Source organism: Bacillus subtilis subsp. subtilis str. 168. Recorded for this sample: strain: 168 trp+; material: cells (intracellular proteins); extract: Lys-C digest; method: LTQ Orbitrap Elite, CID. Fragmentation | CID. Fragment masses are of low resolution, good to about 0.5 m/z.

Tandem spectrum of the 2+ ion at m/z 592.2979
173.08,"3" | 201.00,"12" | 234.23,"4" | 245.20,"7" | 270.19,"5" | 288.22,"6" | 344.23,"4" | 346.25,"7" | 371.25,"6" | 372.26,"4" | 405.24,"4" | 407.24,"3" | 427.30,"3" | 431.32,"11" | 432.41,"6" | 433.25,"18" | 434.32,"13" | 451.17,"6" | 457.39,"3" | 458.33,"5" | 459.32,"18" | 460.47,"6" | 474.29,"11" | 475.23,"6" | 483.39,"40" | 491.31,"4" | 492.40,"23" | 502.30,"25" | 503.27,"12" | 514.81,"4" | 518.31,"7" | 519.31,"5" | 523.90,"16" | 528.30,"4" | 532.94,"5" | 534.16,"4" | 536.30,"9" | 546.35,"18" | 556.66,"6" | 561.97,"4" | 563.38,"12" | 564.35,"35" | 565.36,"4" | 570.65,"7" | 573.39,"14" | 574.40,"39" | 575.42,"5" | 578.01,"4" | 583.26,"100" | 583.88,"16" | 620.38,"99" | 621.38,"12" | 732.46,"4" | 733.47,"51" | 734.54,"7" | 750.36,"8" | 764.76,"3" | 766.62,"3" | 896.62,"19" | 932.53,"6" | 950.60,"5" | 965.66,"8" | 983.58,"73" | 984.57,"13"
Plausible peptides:
* AESYLGETVSK, 0.99
Modified residues: none
Molecular formula: C51H82N12O20
Error: +3.7 ppm
Intensity explained: 66%
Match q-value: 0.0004
Protein: Chaperone protein DnaK (dnaK, P17820)
Order not fixed by the main ion series: A1-E2, T8-V9, S10-K11
Fragment ions:
173.08,"3" "a2" | 201.00,"12" "?" | 234.23,"4" "y2" | 245.20,"7" "?" | 270.19,"5" "b3-H2O" | 288.22,"6" "b3" | 344.23,"4" "?" | 346.25,"7" "?" | 371.25,"6" "?" | 372.26,"4" "?" | 405.24,"4" "?" | 407.24,"3" "?" | 427.30,"3" "?" | 431.32,"11" "?" | 432.41,"6" "?" | 433.25,"18" "b4-H2O" | 434.32,"13" "y4" | 451.17,"6" "b4" | 457.39,"3" "?" | 458.33,"5" "?" | 459.32,"18" "?" | 460.47,"6" "?" | 474.29,"11" "?" | 475.23,"6" "?" | 483.39,"40" "y9-H2O(2+)" | 491.31,"4" "?" | 492.40,"23" "y9(2+)" | 502.30,"25" "?" | 503.27,"12" "?" | 514.81,"4" "?" | 518.31,"7" "?" | 519.31,"5" "?" | 523.90,"16" "?" | 528.30,"4" "?" | 532.94,"5" "?" | 534.16,"4" "?" | 536.30,"9" "a5" | 546.35,"18" "b5-H2O or y5-NH3" | 556.66,"6" "?" | 561.97,"4" "?" | 563.38,"12" "y5" | 564.35,"35" "b5" | 565.36,"4" "b5 iso1" | 570.65,"7" "?" | 573.39,"14" "?" | 574.40,"39" "?" | 575.42,"5" "?" | 578.01,"4" "?" | 583.26,"100" "prec-H2O(2+)" | 583.88,"16" "?" | 620.38,"99" "y6" | 621.38,"12" "b6" | 732.46,"4" "b7-H2O" | 733.47,"51" "y7" | 734.54,"7" "y7 iso1" | 750.36,"8" "b7" | 764.76,"3" "?" | 766.62,"3" "?" | 896.62,"19" "y8" | 932.53,"6" "b9-H2O" | 950.60,"5" "b9" | 965.66,"8" "y9-H2O" | 983.58,"73" "y9" | 984.57,"13" "y9 iso1"